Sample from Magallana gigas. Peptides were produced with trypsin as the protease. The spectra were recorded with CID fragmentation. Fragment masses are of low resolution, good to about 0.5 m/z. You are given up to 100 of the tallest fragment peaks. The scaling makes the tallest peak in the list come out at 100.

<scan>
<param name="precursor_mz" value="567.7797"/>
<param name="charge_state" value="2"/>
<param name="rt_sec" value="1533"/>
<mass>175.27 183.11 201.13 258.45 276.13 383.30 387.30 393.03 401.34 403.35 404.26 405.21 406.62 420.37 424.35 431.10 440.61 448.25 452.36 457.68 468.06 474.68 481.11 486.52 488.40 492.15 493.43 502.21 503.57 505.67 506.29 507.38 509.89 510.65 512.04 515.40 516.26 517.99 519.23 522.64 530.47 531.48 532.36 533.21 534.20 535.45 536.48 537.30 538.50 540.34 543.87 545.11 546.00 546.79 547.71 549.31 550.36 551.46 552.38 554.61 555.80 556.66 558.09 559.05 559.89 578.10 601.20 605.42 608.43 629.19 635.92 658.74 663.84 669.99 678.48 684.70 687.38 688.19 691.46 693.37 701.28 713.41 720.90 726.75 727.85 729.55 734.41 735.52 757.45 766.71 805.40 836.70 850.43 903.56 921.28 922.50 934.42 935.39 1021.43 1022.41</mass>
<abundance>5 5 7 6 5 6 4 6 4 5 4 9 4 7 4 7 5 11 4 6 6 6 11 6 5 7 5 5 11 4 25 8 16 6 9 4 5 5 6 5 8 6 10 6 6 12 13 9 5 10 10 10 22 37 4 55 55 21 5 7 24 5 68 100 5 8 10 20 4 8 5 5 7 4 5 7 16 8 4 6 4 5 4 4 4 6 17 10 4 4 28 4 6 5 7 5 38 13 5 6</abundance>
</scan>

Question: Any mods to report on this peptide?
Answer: No, nothing to report.

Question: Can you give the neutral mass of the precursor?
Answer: (m/z − 1.00728) × 2 = 1133.545 Da.

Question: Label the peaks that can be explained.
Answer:
ion	m/z
y2 +EK	276.13
y3 +E	405.21
y4 +T	506.29
y5 +V	605.42
y6 +E	734.41
y7 +A	805.40
y8 +E	934.42
y9 +S	1021.43
b2 +LS	201.13
b4 +EA	401.34
b2-H2O	183.11
b4-H2O	383.30
precursor-H2O++	559.05
y4 iso1	507.38
y6 iso1	735.52
y8 iso1	935.39

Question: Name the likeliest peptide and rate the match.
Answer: LSEAEVTEEK
Assignment confidence: near certain, 99%